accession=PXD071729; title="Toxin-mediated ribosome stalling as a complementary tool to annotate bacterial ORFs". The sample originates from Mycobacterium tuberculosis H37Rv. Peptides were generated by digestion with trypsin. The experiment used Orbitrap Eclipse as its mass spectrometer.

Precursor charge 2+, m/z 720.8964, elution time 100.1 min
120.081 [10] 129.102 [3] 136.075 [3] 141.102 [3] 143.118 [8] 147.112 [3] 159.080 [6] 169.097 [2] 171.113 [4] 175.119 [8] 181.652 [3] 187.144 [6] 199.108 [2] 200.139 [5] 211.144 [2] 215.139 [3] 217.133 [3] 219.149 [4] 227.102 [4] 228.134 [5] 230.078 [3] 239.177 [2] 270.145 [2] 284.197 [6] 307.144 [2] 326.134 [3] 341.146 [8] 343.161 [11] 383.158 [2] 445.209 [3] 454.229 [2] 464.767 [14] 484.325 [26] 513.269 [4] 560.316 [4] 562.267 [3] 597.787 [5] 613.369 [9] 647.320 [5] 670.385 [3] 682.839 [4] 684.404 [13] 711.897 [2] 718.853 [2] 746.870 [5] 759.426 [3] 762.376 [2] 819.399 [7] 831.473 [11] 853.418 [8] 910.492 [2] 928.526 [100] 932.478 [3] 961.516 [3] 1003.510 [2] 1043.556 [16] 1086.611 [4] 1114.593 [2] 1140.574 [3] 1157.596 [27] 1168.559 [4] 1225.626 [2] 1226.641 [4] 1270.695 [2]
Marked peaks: 175.119 -> y1 +R; 484.325 -> y4 +PLV; 613.369 -> y5 +E; 684.404 -> y6 +A; 831.473 -> y7 +F; 928.526 -> y8 +P; 464.767 -> y8(2+); 1043.556 -> y9 +D; 1157.596 -> y10 +N; 1270.695 -> y11 +I; 171.113 -> b2 +GL; 284.197 -> b3 +I; 513.269 -> b5 +ND; 1140.574 -> y10-17; 143.118 -> a2; 711.897 -> prec-18(2+); 199.108 -> internal EP-28; 200.139 -> internal IN-28; 211.144 -> internal PL; 227.102 -> internal EP; 228.134 -> internal IN; 230.078 -> internal ND; 343.161 -> internal IND; 445.209 -> internal PFAE; 120.081 -> F immonium
Top hit: GLINDPFAEPLVR
Confidence: high, 99%
Formula: C66H105N17O19
Theoretical neutral mass: 1439.7773 Da
Precursor mass error: +0.7 ppm
Matched intensity: 68%
Cleavages seen: 9 of 12
Order not fixed by the main ion series: G1-L2, P10-V12